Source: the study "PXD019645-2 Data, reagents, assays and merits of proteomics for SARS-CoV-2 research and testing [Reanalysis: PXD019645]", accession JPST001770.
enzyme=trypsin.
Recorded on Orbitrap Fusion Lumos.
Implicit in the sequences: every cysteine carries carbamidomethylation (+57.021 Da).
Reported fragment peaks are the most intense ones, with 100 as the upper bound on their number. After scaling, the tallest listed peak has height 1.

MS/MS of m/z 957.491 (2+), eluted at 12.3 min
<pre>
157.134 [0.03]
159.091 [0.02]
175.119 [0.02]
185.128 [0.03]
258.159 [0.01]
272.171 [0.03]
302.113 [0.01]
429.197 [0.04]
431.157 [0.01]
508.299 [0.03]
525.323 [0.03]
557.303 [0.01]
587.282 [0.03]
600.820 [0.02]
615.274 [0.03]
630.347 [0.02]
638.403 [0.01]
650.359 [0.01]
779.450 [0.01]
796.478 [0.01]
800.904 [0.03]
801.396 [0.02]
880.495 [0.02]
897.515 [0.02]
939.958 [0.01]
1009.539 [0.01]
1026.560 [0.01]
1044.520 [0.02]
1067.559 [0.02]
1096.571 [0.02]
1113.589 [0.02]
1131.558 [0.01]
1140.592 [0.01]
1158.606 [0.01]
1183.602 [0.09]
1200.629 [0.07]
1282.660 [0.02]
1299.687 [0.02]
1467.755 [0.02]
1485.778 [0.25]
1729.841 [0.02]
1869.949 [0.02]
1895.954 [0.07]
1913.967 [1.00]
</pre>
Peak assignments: y1 (175.119), y2 (272.171), y4 (525.323), y5 (638.403), y7 (796.478), y8 (897.515), y9 (1026.560), y10 (1113.589), y10^2 (557.303), y11 (1200.629), y11^2 (600.820), y12 (1299.687), y12^2 (650.359), y13 (1485.778), y14^2 (800.904), y15 (1729.841), b2 (185.128), b4 (429.197), b5 (615.274), y4-17 (508.299), y7-17 (779.450), y8-17 (880.495), y9-17 (1009.539), y10-17 (1096.571), y11-17 (1183.602), y12-17 (1282.660), y13-18 (1467.755), a2 (157.134), a5 (587.282), p (1913.967), int(DW) (302.113), int(EDW) (431.157), immonium W (159.091)
Best hit: ALEDWVSSETSALPRPR
Match confidence: confident
Molecular formula: C83H132N24O28; Calculated mass: 1912.9643 Da; Intensity explained: 90%; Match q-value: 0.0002; Neutral mass: 1912.967 Da